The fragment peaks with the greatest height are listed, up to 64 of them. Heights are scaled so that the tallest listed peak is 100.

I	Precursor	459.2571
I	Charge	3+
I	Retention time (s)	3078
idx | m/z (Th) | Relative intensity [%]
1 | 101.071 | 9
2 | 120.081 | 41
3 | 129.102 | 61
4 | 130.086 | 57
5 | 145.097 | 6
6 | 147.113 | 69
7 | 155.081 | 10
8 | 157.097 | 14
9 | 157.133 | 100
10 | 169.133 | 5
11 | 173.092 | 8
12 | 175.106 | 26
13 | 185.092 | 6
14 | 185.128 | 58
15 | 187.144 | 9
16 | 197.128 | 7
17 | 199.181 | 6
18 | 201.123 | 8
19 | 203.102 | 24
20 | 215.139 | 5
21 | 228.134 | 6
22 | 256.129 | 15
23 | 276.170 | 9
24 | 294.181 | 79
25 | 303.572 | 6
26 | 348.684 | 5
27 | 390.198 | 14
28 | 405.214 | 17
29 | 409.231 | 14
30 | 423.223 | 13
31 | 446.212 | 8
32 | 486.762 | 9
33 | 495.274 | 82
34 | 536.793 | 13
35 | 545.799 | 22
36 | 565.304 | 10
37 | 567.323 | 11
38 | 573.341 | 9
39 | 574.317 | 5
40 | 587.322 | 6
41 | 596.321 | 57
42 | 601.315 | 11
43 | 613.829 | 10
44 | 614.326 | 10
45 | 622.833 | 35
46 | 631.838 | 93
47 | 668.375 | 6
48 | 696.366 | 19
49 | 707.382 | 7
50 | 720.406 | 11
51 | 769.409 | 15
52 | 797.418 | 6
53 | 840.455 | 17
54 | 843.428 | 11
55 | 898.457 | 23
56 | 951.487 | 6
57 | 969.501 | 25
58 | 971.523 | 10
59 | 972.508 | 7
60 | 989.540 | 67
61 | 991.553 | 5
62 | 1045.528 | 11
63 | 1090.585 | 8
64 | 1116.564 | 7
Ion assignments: 147.113: y1 +K | 294.181: y2 +F | 423.223: y3 +E | 989.540: y8 | 495.274: y8++ | 1090.585: y9 +T | 545.799: y9++ | 596.321: y10++ +T | 631.838: y11++ +A | 185.128: b2 +IA | 129.102: y1-H2O | 130.086: y1-NH3 | 276.170: y2-H2O | 405.214: y3-H2O | 971.523: y8-H2O | 972.508: y8-NH3 | 486.762: y8-NH3++ | 536.793: y9-H2O++ | 587.322: y10-H2O++ | 622.833: y11-H2O++ | 157.133: a2 | 145.097: int. AT-CO | 155.081: int. AT-H2O | 169.133: int. PV-CO | 173.092: int. AT | 175.106: int. TT-CO | 185.092: int. TT-H2O | 197.128: int. PV | 203.102: int. TT | 567.323: int. PVRVD | 696.366: int. PVRVDE | 120.081: imm F
Rank 1: IATTPVRVDEFK (0.99)
PTMs: none
Calculated mass: 1374.7507 Da
Precursor error: -0.9 ppm
Intensity explained: 76%
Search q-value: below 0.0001
Source protein: Dimethylglycine dehydrogenase (DMGDH, F1MDJ6)
Location: 137-148
Taxon: Bos taurus
Neutral mass: 1374.749 Da
Order taken from the database: P5-D9

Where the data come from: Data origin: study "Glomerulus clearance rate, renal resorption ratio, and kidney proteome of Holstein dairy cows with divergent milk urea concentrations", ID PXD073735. This one is from Bos taurus. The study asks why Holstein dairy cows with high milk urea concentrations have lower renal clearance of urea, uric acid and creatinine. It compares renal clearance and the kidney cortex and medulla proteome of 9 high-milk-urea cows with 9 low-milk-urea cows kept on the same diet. Recorded for this sample: strain: German Holstein; material: kidney cortex and medulla; medium: total mixed ration, 15% crude protein. Protein cleavage by trypsin. The data come from Q Exactive HF.